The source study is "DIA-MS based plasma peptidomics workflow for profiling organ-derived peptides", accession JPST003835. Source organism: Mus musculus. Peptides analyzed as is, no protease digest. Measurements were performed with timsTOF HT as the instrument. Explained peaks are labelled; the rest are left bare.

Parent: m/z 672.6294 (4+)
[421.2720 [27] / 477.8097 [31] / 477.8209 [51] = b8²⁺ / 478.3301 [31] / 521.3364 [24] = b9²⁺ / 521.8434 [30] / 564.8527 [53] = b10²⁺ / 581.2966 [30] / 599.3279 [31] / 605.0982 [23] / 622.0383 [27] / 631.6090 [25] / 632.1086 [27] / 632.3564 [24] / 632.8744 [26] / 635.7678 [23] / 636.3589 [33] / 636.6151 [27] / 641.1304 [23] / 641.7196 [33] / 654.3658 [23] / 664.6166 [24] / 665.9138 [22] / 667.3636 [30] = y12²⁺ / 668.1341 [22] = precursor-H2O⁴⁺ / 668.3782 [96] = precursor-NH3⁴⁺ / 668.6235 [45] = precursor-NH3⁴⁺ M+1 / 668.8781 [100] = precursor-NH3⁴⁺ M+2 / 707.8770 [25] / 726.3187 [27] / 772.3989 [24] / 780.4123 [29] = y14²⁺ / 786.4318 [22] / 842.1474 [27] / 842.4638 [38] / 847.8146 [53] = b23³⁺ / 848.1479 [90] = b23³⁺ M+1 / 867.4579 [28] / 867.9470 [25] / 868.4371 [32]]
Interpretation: RPKIKAFLSSPEHVNRPINGNGKQ
Confidence: fairly high
Mods: none
Chemical formula: C118H195N39O33
Intensity explained: 43%
Bonds covered: 5 of 23
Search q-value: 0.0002
Observed mass: 2686.488 Da
Order not shown by the fragments: R1-L8, P11-E12, H13-K23